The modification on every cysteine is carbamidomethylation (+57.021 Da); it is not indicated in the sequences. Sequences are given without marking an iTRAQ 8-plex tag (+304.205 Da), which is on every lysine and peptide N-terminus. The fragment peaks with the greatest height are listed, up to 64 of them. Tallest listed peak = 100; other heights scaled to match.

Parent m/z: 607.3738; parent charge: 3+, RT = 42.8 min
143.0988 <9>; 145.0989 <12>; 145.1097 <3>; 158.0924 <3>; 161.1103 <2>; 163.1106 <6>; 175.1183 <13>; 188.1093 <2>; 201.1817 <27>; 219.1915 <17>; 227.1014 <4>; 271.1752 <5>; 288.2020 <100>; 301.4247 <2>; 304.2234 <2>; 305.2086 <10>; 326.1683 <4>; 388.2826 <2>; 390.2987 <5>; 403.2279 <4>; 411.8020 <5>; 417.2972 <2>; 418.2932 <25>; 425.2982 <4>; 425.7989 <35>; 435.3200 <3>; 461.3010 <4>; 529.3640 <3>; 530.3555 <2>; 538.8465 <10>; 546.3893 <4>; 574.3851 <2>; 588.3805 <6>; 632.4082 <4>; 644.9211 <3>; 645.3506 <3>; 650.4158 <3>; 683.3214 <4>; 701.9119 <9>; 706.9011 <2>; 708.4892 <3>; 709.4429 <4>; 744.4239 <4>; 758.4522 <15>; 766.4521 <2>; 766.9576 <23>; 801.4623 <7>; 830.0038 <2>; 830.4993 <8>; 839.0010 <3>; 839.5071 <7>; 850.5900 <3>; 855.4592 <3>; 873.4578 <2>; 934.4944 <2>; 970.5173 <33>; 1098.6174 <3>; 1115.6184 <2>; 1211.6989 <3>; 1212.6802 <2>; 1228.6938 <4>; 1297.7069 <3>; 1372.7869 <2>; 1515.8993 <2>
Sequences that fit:
1. LKPEVLEDLR, firm
PTMs: only the fixed ones | Chemical formula: C68[13C]14H142N20[15N]2O23 | Error: -1.8 ppm | Protein: Putative Ca2+ sensor (C7M84_016142, A0A423SNS5) | Residues: 8-17 | Protein's organism: Penaeus vannamei | Neutral mass: 1819.100 Da | Stretches of unproven order: none
Assignments: 158.0924 is y_1-NH3 | 175.1183 is y_1 | 227.1014 is int. PE | 271.1752 is y_2-NH3 | 288.2020 is y_2 | 305.2086 is cleaved tag | 326.1683 is int. PEV | 390.2987 is a_1 | 403.2279 is y_3 | 418.2932 is b_1 | 425.7989 is b_2^2 | 530.3555 is int. KP | 538.8465 is b_4^2 | 588.3805 is b_5^2 | 644.9211 is b_6^2 | 645.3506 is y_5 | 683.3214 is int. PEVLED | 701.9119 is y_9^2 | 709.4429 is b_7^2 | 744.4239 is y_6 | 758.4522 is b_8-NH3^2 | 766.9576 is b_8^2 | 850.5900 is b_2 | 855.4592 is y_7-H2O | 873.4578 is y_7 | 970.5173 is y_8 | 1515.8993 is b_8-NH3

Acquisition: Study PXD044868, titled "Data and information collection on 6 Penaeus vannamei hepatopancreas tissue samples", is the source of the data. Derived from Penaeus vannamei. The sample: material: hepatopancreas; treatment: white spot syndrome virus infection; time: 12 h post infection. Proteins were subjected to digestion with trypsin. Note that the instrument was Q Exactive HF.